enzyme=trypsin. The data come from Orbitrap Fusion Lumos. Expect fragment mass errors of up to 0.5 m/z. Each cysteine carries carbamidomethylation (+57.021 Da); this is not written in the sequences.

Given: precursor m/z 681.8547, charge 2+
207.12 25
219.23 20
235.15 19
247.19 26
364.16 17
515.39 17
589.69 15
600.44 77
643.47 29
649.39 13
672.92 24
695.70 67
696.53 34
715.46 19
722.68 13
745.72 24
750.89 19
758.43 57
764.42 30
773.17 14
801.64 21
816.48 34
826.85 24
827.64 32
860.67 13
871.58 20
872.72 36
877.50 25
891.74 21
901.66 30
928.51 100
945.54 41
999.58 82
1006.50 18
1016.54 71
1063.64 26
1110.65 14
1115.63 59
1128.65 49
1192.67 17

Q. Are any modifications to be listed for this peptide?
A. Modifications to report: none.

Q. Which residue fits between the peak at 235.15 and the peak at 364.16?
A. Difference 129.01, in line with glutamate (E) (residue mass 129.04).

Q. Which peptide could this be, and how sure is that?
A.
#1 AYEAGLDQAGVIR [99%]

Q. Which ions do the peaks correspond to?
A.
515.39 y5
643.47 y6
758.43 y7
871.58 y8
928.51 y9
999.58 y10
1128.65 y11
235.15 b2
364.16 b3
1110.65 y11-H2O
207.12 a2
672.92 precursor-H2O²⁺

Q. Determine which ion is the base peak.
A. At m/z 928.51 the ion is y9, which denotes the last 9 residues (GLDQAGVIR), charge 1+.

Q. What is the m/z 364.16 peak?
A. The peak at m/z 364.16 is assigned to b3, which represents the first 3 residues (AYE), charge 1+.

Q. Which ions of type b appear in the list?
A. b2 and b3.

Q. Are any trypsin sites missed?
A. No.